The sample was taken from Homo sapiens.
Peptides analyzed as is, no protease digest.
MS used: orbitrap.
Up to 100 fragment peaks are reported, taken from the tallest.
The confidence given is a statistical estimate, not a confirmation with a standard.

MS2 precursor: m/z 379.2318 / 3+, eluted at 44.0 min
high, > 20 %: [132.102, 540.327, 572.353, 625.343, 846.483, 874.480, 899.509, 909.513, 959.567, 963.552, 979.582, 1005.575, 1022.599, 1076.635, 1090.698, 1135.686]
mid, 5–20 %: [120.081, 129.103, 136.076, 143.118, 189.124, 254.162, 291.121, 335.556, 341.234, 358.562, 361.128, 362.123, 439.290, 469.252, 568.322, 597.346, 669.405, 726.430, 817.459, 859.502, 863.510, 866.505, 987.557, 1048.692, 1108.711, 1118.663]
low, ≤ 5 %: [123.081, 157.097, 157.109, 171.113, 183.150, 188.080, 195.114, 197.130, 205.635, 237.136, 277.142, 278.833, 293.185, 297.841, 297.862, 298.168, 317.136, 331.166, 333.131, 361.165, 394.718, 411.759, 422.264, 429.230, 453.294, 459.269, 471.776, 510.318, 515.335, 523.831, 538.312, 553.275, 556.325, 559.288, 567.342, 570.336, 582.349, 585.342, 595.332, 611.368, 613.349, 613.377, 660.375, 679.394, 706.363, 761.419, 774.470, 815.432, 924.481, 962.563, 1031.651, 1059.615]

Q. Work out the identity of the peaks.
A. 132.102 -> y1 +L; 515.335 -> y5; 572.353 -> y6 +G; 669.405 -> y7 +P; 726.430 -> y8 +G; 979.582 -> y10 +PR; 254.162 -> b2 +RP; 205.635 -> b3(2+) +R; 962.563 -> y10-17; 237.136 -> b2-17; 660.375 -> b7-18; 817.459 -> b8-17; 874.480 -> b9-17; 987.557 -> b10-17; 1135.686 -> precursor

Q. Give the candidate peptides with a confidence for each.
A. RPRGPGGRGLL, 0.99

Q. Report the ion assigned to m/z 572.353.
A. The identity of the m/z 572.353 peak is y6: the last 6 residues (GGRGLL), charge 1+.